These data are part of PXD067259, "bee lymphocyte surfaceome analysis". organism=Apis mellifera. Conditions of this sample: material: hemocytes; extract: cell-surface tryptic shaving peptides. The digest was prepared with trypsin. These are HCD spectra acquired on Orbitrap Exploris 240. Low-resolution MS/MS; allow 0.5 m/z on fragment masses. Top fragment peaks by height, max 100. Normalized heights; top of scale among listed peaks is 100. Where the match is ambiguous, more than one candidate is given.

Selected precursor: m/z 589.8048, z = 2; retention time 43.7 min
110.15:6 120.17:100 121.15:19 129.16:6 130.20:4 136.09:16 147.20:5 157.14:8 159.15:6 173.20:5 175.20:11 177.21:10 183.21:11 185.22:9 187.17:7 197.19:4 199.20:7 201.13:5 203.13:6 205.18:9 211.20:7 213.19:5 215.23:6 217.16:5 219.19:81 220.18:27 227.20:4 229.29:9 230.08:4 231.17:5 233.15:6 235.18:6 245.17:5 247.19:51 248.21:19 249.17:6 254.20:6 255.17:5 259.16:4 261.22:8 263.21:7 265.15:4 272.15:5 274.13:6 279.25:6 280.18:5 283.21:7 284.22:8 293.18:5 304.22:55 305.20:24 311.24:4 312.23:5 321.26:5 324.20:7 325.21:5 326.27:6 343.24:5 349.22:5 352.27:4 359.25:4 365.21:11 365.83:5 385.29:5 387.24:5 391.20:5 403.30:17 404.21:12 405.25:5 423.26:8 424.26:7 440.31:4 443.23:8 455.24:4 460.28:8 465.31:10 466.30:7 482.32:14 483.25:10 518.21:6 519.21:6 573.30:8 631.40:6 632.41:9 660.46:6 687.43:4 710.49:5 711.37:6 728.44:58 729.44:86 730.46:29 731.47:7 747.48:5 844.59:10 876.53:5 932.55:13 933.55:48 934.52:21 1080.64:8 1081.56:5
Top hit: VFGFPLDRPM, probability 99%
Mods: none; Molecular formula: C56H83N13O13S; Calculated mass: 1177.5954 Da; Intensity explained: 35%; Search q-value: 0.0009; Source protein: Hexamerin 70c (Hex70c, A0A8U1C2Y4); Protein positions: 649-658; Organism: Apis mellifera; Stretches of unproven order: V1-G3, R8-M10
Assignments:
120.17,Imm-F
219.19,a2
229.29,b2-H2O
247.19,y2 or b2
304.22,b3
385.29,y3-H2O
403.30,y3
423.26,a4
518.21,y4
631.40,y5
710.49,y6-H2O
711.37,y6-NH3
728.44,y6
932.55,y8 or b8